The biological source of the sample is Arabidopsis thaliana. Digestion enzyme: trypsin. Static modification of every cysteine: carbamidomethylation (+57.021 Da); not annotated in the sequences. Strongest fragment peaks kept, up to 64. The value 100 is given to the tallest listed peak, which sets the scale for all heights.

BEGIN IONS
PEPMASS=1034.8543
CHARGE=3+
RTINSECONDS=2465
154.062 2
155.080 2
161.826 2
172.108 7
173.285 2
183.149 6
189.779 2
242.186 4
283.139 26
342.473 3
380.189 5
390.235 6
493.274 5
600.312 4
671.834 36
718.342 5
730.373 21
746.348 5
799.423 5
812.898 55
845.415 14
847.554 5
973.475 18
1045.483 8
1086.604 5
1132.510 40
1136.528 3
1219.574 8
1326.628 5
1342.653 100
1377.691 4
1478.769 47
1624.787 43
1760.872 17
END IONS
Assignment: LKPPGPYAYVQYTPGQPISSNNPNEGSVK
Est. probability: 0.90
Not ruled out: nothing close
Molecular formula: C140H212N36O44
Matched intensity: 80%
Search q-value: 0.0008
Observed mass: 3101.541 Da
Explained peaks: 155.080 is int PG, 242.186 is b2, 283.139 is int PGQ, 380.189 is int PGQP, 390.235 is y4, 493.274 is int PGQPI, 671.834 is y13^2+, 730.373 is y7, 812.898 is y16^2+, 1045.483 is y10, 1086.604 is b10, 1132.510 is y11, 1342.653 is y13, 1478.769 is b13, 1624.787 is y16, 1760.872 is b16